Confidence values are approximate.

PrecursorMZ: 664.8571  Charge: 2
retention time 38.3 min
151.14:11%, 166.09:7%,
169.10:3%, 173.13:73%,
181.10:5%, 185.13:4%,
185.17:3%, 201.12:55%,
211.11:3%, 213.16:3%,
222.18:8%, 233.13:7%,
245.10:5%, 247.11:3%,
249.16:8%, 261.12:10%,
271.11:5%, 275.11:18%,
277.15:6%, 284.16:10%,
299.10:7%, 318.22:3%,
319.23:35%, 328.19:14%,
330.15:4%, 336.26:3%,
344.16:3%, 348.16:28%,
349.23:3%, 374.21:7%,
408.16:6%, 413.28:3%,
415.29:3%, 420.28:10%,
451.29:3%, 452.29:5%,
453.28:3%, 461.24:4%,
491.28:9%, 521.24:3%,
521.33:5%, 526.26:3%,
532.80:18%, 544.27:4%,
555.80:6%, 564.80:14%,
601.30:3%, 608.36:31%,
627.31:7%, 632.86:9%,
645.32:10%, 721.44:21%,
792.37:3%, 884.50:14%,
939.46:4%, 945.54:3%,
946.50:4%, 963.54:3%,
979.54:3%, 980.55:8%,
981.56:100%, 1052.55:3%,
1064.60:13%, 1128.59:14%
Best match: TVM[+15.9949]PYISTTPAK[+4.0251]
Reliability: 99%
Could also be: -
Modified residues: oxidation on M3 and a SILAC label on K12; Chemical formula: C59H93[2H]4N13O19S; Calculated mass: 1327.6995 Da; Matched intensity: 79%; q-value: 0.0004; Protein match: Integrin beta-1 (ITGB1, P05556); Location: 191-202
Peak labels: y1 = 151.14, int PA = 169.10, a2 = 173.13, b2 = 201.12, y2 = 222.18, int PY-CO = 233.13, int M[+15.9949]P = 245.10, int VM[+15.9949] = 247.11, int YI-CO = 249.16, int PY = 261.12, int YI = 277.15, b3-CH4SO = 284.16, y3 = 319.23, b3-H2O = 330.15, int VM[+15.9949]P = 344.16, b3 = 348.16, int PYI = 374.21, int M[+15.9949]PY = 408.16, y4 = 420.28, y9++ = 491.28, int M[+15.9949]PYI = 521.24, y5 = 521.33, y10-CH4SO++ = 532.80, b5-CH4SO = 544.27, y10-H2O++ = 555.80, y10++ = 564.80, y6 = 608.36, precursor-CH4SO++ = 632.86, y7 = 721.44, y8 = 884.50, y9-H2O = 963.54, y9 = 981.56, y10-CH4SO = 1064.60, y10 = 1128.59

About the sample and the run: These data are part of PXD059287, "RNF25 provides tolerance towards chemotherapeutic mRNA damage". This one is from Homo sapiens. Experimental condition: strain: HAP1; material: cells; dose: 5 µM; time: 4 hours; extract: diGly (ubiquitin remnant) peptide enrichment. Protease: trypsin. Instrument = Q Exactive Plus; fragmentation = HCD.